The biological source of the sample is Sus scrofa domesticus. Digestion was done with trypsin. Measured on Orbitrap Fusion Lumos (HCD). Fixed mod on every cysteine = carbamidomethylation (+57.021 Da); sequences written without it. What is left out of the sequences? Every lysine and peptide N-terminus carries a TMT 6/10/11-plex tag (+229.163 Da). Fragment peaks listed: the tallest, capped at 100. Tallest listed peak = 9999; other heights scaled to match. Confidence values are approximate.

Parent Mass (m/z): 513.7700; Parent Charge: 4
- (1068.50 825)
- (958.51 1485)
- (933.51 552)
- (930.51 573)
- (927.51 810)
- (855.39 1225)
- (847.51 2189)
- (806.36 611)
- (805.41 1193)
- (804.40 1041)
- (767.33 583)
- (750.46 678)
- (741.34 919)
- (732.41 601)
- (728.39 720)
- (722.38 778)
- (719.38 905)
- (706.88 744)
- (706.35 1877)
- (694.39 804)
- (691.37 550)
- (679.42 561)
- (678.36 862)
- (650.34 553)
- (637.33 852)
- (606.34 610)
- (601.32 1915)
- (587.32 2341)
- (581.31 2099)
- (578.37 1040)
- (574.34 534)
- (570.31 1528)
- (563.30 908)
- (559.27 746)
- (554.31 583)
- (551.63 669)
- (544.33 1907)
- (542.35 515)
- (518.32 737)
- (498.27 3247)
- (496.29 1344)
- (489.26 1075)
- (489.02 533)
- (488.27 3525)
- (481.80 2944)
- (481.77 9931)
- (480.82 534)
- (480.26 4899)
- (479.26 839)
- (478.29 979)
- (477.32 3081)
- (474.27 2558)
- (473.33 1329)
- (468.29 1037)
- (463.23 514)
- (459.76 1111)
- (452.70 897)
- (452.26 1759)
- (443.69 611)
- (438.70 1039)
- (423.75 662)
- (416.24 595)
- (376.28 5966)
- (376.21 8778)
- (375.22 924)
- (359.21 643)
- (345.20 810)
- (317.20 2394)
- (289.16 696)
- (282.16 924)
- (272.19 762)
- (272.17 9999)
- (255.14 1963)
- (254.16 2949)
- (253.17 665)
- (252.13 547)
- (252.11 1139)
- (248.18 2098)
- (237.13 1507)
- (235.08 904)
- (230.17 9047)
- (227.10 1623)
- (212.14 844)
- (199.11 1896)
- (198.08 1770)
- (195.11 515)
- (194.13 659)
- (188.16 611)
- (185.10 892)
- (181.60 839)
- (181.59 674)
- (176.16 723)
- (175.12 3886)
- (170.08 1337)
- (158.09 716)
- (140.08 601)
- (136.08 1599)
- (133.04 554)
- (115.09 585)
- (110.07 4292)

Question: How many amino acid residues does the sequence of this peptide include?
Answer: The peptide is 14 residues long.

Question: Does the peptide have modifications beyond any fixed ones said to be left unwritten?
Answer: Nope.

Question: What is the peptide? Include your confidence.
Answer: SYTCNVNHPATTTK [99%]

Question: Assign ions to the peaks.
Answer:
m/z 110.07: immonium H
m/z 133.04: immonium C(cam)
m/z 136.08: immonium Y
m/z 230.17: cleaved tag
m/z 317.20: b1
m/z 376.28: y1
m/z 477.32: y2
m/z 563.30: b3-H2O
m/z 578.37: y3
m/z 581.31: b3
m/z 679.42: y4
m/z 741.34: b4
m/z 750.46: y5
m/z 847.51: y6
m/z 855.39: b5
m/z 1068.50: b7